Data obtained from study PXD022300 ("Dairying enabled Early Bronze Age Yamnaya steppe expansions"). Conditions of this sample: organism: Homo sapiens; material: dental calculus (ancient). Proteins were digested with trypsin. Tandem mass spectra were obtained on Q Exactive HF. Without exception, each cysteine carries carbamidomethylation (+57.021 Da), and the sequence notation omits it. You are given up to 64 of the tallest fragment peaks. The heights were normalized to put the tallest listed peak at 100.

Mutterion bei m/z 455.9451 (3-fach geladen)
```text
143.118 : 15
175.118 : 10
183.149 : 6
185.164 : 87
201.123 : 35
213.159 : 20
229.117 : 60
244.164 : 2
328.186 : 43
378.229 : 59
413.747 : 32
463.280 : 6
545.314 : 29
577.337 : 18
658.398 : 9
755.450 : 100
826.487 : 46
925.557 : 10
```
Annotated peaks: [(175.118, "y1"), (545.314, "y5"), (658.398, "y6"), (755.450, "y7"), (378.229, "y7++"), (826.487, "y8"), (413.747, "y8++"), (925.557, "y9"), (463.280, "y9++"), (577.337, "y11++"), (213.159, "b2"), (328.186, "b3"), (185.164, "a2"), (201.123, "int(ID-CO)"), (229.117, "int(ID)")]
Peptide: VIDLVAPIGKGQR
Estimated confidence: 99%
Other possibilities: -
PTMs: none; Matched intensity: 96%; Bond coverage: 8 of 12; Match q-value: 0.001; Neutral mass: 1364.813 Da; Residues the ladder does not order: V1-I2, G9-Q12